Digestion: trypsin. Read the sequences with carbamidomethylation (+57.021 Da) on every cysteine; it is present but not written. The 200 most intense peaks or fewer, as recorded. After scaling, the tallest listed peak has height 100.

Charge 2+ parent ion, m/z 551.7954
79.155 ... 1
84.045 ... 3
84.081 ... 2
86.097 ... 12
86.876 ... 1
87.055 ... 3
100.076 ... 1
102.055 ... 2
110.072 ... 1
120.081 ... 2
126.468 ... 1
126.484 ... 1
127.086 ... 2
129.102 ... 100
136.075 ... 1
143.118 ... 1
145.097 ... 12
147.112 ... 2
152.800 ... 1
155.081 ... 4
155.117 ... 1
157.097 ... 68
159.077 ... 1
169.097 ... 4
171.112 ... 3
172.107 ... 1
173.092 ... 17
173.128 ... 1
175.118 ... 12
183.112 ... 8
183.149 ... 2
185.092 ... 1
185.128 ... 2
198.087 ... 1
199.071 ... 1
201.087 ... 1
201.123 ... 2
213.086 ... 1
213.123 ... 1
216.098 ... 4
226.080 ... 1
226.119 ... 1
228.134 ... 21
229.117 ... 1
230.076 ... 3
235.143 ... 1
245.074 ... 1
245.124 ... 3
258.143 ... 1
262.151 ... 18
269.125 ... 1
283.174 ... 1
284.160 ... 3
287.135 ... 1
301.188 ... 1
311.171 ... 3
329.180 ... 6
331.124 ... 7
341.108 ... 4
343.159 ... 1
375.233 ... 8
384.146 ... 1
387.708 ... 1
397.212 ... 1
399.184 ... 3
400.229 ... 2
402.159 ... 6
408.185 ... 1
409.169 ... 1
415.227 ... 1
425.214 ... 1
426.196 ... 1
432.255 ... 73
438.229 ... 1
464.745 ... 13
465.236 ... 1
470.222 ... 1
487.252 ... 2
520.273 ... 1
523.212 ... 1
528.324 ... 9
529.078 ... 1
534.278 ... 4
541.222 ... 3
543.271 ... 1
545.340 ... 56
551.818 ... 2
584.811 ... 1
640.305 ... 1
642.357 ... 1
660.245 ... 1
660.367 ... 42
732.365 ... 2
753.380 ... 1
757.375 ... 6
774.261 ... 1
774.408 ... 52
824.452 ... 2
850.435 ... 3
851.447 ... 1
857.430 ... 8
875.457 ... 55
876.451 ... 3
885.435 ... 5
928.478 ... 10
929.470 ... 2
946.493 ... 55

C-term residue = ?
Arginine, symbol R.

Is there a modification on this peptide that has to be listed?
Modifications to report: none.

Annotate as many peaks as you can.
y1 175.118, y2 262.151, y3 375.233, y4 432.255, y5 545.340, y6 660.367, y7 774.408, y7^2+ 387.708, y8 875.457, y8^2+ 438.229, y9 946.493, b2 157.097, b3 228.134, b4 329.180, b10 928.478, y2-NH3 245.124, y4-NH3 415.227, y6-H2O 642.357, y9-NH3 929.470, y9-H2O^2+ 464.745, y9-NH3^2+ 465.236, b4-H2O 311.171, b5-H2O 425.214, b5-NH3 426.196, b6-NH3 541.222, a2 129.102, a4 301.188, internal-VA-CO 143.118, internal-AT-CO 145.097, internal-AT-H2O 155.081, internal-VA 171.112, internal-AT 173.092, internal-IS-CO 173.128, internal-IS-H2O 183.112, internal-TN-H2O 198.087, internal-IS 201.123, internal-TN 216.098, internal-DL 229.117, internal-ND 230.076, internal-GIS 258.143, internal-ATN-H2O 269.125, internal-ATN 287.135, internal-TND 331.124, internal-NDL 343.159, internal-ATND 402.159, imm L/I 86.097, imm N 87.055

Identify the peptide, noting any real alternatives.
GVATNDLGISR
Certainty: very high

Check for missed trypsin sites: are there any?
None present.

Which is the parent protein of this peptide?
Electron transfer flavoprotein-ubiquinone oxidoreductase (SMACR_03404, A0A8S8ZU41), residues 244 to 254.